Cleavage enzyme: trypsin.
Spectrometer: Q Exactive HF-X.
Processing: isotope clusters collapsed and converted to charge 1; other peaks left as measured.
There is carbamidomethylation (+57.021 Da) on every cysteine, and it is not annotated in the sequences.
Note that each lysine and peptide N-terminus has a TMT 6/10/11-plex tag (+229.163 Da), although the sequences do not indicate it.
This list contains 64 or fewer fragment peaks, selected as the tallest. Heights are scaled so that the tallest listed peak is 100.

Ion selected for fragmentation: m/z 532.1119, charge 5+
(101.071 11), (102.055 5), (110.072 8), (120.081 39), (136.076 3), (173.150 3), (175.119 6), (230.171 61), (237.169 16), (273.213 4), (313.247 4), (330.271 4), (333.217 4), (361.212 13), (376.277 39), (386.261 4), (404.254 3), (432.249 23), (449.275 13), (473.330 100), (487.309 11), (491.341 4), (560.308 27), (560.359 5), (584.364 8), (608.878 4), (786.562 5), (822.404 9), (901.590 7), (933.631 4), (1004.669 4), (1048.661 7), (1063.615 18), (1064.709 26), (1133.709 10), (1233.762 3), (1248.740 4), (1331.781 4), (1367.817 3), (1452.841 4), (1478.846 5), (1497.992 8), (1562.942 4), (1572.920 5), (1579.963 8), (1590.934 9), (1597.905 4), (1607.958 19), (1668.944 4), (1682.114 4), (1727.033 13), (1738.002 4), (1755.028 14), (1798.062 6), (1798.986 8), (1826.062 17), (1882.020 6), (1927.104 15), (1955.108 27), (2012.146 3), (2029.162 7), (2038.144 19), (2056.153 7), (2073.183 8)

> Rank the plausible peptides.
MAQFDAKKFAETQPK [99%]

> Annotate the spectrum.
y1 376.277, y2 473.330, y2(2+) 237.169, b1 361.212, b2 432.249, b3 560.308, b5 822.404, b8 1607.958, b9 1755.028, b10 1826.062, b11 1955.108, b12 2056.153, y3-NH3 584.364, b8-NH3 1590.934, b9-NH3 1738.002, b12-H2O 2038.144, a1 333.217, a2 404.254, a8 1579.963, a9 1727.033, a10 1798.062, a11 1927.104, int AKK 786.562, int DAKK 901.590, int AKKF 933.631, Q immonium 101.071, E immonium 102.055, F immonium 120.081, cleaved tag 230.171